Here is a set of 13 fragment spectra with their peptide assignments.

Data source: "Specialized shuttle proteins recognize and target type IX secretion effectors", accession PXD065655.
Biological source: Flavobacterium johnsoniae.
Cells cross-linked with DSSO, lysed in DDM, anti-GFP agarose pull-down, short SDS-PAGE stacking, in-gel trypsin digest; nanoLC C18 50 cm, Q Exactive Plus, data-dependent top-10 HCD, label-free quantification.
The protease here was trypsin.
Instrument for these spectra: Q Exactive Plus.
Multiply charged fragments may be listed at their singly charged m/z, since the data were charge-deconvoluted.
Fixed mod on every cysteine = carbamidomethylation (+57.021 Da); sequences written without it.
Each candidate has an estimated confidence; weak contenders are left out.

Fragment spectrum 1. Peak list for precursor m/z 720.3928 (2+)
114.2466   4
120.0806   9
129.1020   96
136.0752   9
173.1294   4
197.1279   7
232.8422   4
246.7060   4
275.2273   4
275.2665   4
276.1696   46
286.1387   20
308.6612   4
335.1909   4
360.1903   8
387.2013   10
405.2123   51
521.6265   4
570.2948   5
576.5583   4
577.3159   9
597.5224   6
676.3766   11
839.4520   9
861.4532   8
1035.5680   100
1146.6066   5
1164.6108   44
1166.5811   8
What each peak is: {"y3 +TSK": 335.1909, "y5 +LE": 577.3159, "y7 +YV": 839.4520, "y9 +PV": 1035.5680, "y10 +E": 1164.6108, "b2 +FK": 276.1696, "b3 +E": 405.2123, "y1-H2O": 129.1020, "y10-H2O": 1146.6066, "b3-H2O": 387.2013, "int. PV": 197.1279, "int. PVY": 360.1903, "F immonium": 120.0806, "Y immonium": 136.0752}
ID: FKEPVYVLETSK [99%]
Error: +0.2 ppm | Residues the ladder does not order: F1-K2, P4-V5, Y6-V7, L8-E9, T10-K12

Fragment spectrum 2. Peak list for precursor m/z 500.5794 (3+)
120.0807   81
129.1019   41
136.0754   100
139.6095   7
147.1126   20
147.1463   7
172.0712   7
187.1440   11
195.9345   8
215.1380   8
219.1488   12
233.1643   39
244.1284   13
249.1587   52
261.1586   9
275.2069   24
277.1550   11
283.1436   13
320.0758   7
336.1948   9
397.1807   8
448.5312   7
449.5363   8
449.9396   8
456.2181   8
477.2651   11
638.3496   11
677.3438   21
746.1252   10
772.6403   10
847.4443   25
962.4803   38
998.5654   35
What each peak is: {"y1 +K": 147.1126, "y2 +N": 261.1586, "b6": 677.3438, "b8 +AV": 847.4443, "b9 +D": 962.4803, "y1-H2O": 129.1019, "y2-NH3": 244.1284, "Y immonium": 136.0754}
ID: YGSVRNAVDNYNK [90%]
Error: -0.1 ppm | Residues the ladder does not order: Y1-N6, A7-V8, N10-Y11

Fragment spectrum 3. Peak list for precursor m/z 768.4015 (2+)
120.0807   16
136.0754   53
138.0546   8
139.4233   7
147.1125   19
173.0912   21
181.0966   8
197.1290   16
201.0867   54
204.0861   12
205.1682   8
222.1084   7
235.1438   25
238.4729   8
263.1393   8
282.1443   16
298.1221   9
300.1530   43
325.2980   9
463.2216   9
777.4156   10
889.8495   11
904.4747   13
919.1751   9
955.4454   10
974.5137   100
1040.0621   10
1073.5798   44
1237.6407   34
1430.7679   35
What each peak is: {"y1 +K": 147.1125, "y9": 974.5137, "y10 +V": 1073.5798, "b2 +EA": 201.0867, "b3 +V": 300.1530, "b4 +Y": 463.2216, "b3-H2O": 282.1443, "a2": 173.0912, "int. VY-CO": 235.1438, "int. VY": 263.1393, "Y immonium": 136.0754}
ID: EAVYVAENASLELK [90%]
Error: +0.4 ppm | Residues the ladder does not order: E1-A2, A6-L13

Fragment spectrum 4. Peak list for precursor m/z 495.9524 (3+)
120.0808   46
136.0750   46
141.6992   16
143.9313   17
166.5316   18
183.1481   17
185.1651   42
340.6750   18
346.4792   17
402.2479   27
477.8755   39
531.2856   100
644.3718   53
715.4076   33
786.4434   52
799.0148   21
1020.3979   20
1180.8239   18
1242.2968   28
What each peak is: {"y3 +LNR": 402.2479, "y4 +E": 531.2856, "y5 +L": 644.3718, "y6 +A": 715.4076, "y7 +A": 786.4434, "F immonium": 120.0808}
ID: ATGPFILAALELNR [90%]
Error: +0.2 ppm | Residues the ladder does not order: A1-L7, L12-R14

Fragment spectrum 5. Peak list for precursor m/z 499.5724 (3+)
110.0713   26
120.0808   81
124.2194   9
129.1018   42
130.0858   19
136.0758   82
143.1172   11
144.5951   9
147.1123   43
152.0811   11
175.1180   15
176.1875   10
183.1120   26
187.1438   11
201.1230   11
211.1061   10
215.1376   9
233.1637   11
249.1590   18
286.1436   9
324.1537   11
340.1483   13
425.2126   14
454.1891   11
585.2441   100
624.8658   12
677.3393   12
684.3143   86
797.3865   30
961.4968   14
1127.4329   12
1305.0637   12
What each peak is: {"y1 +R": 175.1180, "y3 +YS": 425.2126, "y4 +C": 585.2441, "y5 +V": 684.3143, "y6 +L": 797.3865, "b2-H2O": 211.1061, "b3-H2O": 340.1483, "a2": 201.1230, "Y immonium": 136.0758}
ID: EVEAGDVLVCYSR [90%]
Error: -1.6 ppm | Residues the ladder does not order: E1-V7, Y11-S12

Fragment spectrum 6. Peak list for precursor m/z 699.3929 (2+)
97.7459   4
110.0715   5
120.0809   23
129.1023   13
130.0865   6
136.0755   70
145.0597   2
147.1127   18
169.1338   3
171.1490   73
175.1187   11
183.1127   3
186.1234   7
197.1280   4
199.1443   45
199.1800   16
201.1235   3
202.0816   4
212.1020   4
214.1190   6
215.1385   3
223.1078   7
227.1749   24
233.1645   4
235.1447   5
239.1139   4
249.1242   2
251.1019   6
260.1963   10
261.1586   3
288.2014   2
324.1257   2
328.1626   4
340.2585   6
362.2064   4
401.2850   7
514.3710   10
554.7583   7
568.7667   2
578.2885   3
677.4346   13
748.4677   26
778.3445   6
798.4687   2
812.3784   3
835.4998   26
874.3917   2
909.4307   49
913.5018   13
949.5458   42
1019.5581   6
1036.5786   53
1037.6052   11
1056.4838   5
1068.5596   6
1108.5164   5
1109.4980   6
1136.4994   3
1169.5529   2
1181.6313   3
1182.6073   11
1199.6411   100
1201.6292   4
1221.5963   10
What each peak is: {"y1 +R": 175.1187, "y2 +L": 288.2014, "y3 +L": 401.2850, "y4 +L": 514.3710, "y5 +Y": 677.4346, "y6 +A": 748.4677, "y7 +S": 835.4998, "y8 +N": 949.5458, "y9 +S": 1036.5786, "y10 +Y": 1199.6411, "b2 +VV": 199.1443, "b3 +Y": 362.2064, "y9-NH3": 1019.5581, "y10-H2O": 1181.6313, "y10-NH3": 1182.6073, "a2": 171.1490, "int. LL-CO": 199.1800, "int. SN": 202.0816, "int. YS-CO": 223.1078, "int. LL": 227.1749, "int. YS": 251.1019, "int. LLL": 340.2585, "Y immonium": 136.0755}
ID: VVYSNSAYLLLR [99%]
Error: -0.1 ppm | Residues the ladder does not order: none

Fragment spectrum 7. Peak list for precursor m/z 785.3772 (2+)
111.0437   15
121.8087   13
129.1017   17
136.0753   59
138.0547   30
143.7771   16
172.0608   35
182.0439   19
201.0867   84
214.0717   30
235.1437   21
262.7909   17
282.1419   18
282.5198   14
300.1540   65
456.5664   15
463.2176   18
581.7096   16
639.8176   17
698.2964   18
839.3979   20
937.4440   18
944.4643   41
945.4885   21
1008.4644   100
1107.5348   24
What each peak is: {"y9": 1008.4644, "y10 +V": 1107.5348, "b2 +EA": 201.0867, "b3 +V": 300.1540, "b4 +Y": 463.2176, "y1-H2O": 129.1017, "y9-CH4SO": 944.4643, "b3-H2O": 282.1419, "Y immonium": 136.0753}
ID: EAVYVAENASLEM(ox)K [90%]
Error: +0.4 ppm | Residues the ladder does not order: E1-A2, A6-K14

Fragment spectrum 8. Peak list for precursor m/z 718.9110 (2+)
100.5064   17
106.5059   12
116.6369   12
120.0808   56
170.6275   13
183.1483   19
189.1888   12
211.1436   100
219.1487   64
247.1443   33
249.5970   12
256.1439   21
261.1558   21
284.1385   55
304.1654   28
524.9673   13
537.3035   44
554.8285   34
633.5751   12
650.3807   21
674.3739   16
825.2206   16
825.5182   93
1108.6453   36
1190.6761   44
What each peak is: {"y3 +GGK": 261.1558, "y5 +YL": 537.3035, "y6 +I": 650.3807, "y11": 1190.6761, "b2 +VF": 247.1443, "b3 +G": 304.1654, "a2": 219.1487, "F immonium": 120.0808}
ID: VFGIEQLIYLGGK [90%]
Error: -0.0 ppm | Residues the ladder does not order: V1-F2, I4-L7, Y9-L10, G11-K13

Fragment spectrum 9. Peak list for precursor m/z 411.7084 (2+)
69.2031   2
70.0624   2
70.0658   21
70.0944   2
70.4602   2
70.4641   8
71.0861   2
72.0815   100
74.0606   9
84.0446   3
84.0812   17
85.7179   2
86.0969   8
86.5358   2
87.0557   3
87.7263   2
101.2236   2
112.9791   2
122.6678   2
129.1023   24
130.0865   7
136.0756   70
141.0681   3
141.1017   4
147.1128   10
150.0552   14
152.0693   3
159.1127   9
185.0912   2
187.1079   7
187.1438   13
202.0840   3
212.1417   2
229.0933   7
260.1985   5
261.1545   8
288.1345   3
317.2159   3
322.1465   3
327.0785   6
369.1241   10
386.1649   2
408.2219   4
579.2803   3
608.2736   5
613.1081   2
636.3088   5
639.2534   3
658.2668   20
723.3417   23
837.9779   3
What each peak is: {"y1 +K": 147.1128, "y2 +N": 261.1545, "y3 +F": 408.2219, "y5 +NN": 636.3088, "y6 +S": 723.3417, "b2 +VS": 187.1079, "y1-H2O": 129.1023, "y1-NH3": 130.0865, "a2": 159.1127, "V immonium": 72.0815, "K-NH3 immonium": 84.0812, "N immonium": 87.0557}
ID: VSNNFNK [99%]
Error: -1.1 ppm | Residues the ladder does not order: none

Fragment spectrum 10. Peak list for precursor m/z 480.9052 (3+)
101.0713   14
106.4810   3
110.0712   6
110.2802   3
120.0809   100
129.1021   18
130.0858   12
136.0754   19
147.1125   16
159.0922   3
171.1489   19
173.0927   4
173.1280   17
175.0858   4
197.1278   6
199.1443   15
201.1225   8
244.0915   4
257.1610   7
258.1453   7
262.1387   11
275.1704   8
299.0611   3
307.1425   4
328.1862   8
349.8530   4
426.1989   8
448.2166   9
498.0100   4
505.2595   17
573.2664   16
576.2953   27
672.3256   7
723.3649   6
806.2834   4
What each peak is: {"y1 +K": 147.1125, "y2 +Q": 275.1704, "y4 +TE": 505.2595, "y5 +A": 576.2953, "y6 +F": 723.3649, "b2 +VV": 199.1443, "b3 +E": 328.1862, "y1-H2O": 129.1021, "y1-NH3": 130.0858, "y2-H2O": 257.1610, "y2-NH3": 258.1453, "a2": 171.1489, "int. AT": 173.0927, "int. QD": 244.0915, "Q immonium": 101.0713, "F immonium": 120.0809}
ID: VVEFQDFATEQK [99%]
Error: +0.4 ppm | Residues the ladder does not order: F4-D6, T9-E10

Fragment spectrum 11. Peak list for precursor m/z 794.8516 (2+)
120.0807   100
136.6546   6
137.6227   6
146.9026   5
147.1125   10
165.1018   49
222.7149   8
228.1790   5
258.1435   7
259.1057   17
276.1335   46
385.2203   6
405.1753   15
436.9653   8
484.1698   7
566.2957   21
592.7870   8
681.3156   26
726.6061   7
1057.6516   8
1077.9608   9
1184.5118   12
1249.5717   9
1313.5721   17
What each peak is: {"y1 +K": 147.1125, "y4 +YQQ": 566.2957, "y5 +D": 681.3156, "y9": 1184.5118, "y10 +E": 1313.5721, "b2 +FQ": 276.1335, "b3 +E": 405.1753, "y2-NH3": 258.1435, "y3-H2O": 385.2203, "y10-CH4SO": 1249.5717, "b2-NH3": 259.1057, "F immonium": 120.0807}
ID: FQENEM(ox)LDYQQK [90%]
Error: +0.7 ppm | Residues the ladder does not order: F1-Q2, N4-L7, Y9-Q11

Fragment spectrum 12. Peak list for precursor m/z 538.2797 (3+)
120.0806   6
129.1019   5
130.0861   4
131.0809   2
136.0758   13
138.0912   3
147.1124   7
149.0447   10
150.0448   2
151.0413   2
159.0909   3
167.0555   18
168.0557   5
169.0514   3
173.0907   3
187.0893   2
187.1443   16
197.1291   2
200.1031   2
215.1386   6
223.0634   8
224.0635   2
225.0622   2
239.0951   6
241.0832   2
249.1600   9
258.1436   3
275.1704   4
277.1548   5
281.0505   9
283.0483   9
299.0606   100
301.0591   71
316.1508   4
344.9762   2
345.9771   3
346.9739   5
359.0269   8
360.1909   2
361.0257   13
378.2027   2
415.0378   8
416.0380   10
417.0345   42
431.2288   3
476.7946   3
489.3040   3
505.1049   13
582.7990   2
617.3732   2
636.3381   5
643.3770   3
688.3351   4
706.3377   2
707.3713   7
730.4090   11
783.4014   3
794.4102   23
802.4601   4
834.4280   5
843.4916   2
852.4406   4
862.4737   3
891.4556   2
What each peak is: {"y1 +K": 147.1124, "y2 +Q": 275.1704, "y2++": 138.0912, "y4 +TL": 489.3040, "y5 +M(ox)": 636.3381, "y6 +A": 707.3713, "y7 +S": 794.4102, "y10++ +QEL": 582.7990, "b2 +LY": 277.1548, "b3 +T": 378.2027, "b6 +AQE": 706.3377, "y1-H2O": 129.1019, "y1-NH3": 130.0861, "y2-NH3": 258.1436, "y6-CH4SO": 643.3770, "y7-CH4SO": 730.4090, "y8-CH4SO": 843.4916, "b3-H2O": 360.1909, "b4-H2O": 431.2288, "b6-H2O": 688.3351, "a2": 249.1600, "Y immonium": 136.0758}
ID: LYTAQELSAM(ox)TLQK [99%]
Error: -0.3 ppm | Residues the ladder does not order: L1-Y2, Q5-E6, T11-L12

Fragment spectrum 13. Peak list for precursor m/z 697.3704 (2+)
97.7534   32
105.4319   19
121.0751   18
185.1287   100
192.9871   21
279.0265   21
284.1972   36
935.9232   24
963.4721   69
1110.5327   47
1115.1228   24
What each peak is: {"y9": 963.4721, "y10 +F": 1110.5327, "b2 +IA": 185.1287, "b3 +V": 284.1972}
ID: IAVFSENADTAKK [90%]
Error: +1.0 ppm | Residues the ladder does not order: I1-A2, S5-K13